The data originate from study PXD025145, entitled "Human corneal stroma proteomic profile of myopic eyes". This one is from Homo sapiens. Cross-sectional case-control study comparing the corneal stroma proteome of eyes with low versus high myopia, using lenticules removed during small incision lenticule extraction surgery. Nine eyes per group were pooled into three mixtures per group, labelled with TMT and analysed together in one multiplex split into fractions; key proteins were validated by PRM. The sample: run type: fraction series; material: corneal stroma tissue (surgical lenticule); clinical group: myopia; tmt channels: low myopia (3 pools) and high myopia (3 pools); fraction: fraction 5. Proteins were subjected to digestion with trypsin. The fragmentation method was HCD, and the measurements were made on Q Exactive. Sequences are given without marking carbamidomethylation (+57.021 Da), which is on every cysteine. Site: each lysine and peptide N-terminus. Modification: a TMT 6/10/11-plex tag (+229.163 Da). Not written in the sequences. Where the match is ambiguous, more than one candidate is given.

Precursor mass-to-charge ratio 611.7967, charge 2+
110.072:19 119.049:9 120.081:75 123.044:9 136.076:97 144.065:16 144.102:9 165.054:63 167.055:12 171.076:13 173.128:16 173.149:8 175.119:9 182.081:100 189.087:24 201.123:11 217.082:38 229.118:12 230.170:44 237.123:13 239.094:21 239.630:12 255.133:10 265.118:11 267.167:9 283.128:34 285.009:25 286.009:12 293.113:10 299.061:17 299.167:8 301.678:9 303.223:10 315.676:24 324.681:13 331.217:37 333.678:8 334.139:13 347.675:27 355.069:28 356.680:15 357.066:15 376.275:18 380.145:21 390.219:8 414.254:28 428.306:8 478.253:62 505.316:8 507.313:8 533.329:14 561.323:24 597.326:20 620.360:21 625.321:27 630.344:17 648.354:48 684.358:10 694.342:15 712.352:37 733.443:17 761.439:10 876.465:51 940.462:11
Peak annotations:
ion	m/z
imm(F)	120.081
imm(Y)	136.076
y1+	182.081
whole tag	230.170
y2-H2O+	265.118
y2+	283.128
a1+	303.223
b1+	331.217
y3-H2O+	380.145
b2-CH4SO+	414.254
b2+	478.253
b3-CH4SO+	561.323
a3+	597.326
b3+	625.321
b4-CH4SO+	648.354
a4+	684.358
b4-H2O+	694.342
b4+	712.352
b5-CH4SO+	761.439
b6-CH4SO+	876.465
b6+	940.462
What it could be: {"TM[Oxidation]FSLDTY": "very strong"}
Modified residues: oxidation on M2; Precursor error: -0.2 ppm; Matched intensity: 53%; Bond coverage: 6 of 7; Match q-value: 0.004; Species: Homo sapiens; Observed mass: 1221.579 Da; Termini: one end was not made by the enzyme; Stretches of unproven order: L5-D6